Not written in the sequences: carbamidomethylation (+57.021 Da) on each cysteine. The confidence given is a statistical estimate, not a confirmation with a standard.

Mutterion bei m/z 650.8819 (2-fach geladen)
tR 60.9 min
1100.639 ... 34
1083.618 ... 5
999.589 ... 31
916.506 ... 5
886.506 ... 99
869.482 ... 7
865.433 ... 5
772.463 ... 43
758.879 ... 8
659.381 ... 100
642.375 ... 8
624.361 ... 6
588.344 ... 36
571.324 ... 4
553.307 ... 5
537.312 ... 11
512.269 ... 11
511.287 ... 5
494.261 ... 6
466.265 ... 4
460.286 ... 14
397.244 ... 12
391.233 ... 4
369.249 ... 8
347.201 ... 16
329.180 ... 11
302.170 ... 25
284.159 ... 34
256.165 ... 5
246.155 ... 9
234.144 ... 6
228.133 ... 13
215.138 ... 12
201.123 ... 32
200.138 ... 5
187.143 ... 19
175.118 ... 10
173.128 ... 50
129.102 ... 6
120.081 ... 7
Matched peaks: 173.13: a2, 175.12: y1, 187.14: internal-LT-CO, 200.14: internal-LN-CO, 201.12: b2, 215.14: internal-LT, 228.13: internal-LN, 246.16: y2, 284.16: b3-H2O, 302.17: b3, 329.18: internal-TLN, 347.20: y3, 397.24: b4-H2O, 460.29: y4, 511.29: b5-H2O, 512.27: b5-NH3, 571.32: y5-NH3, 588.34: y5, 642.38: b6, 659.38: y6, 772.46: y7, 869.48: y8-NH3, 886.51: y8, 999.59: y9, 1083.62: y10-NH3, 1100.64: y10
Possible sequences:
#1 SLTLNLAQLTAR	99%
Monoisotopic mass: 1299.7510 Da
Error: -1.4 ppm
Bonds covered: 10 of 11
Protein: Matrilin-4 (MATN4, O95460)
Position in protein: 599-610

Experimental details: Source species: Homo sapiens. The technique used to fragment the peptides was HCD.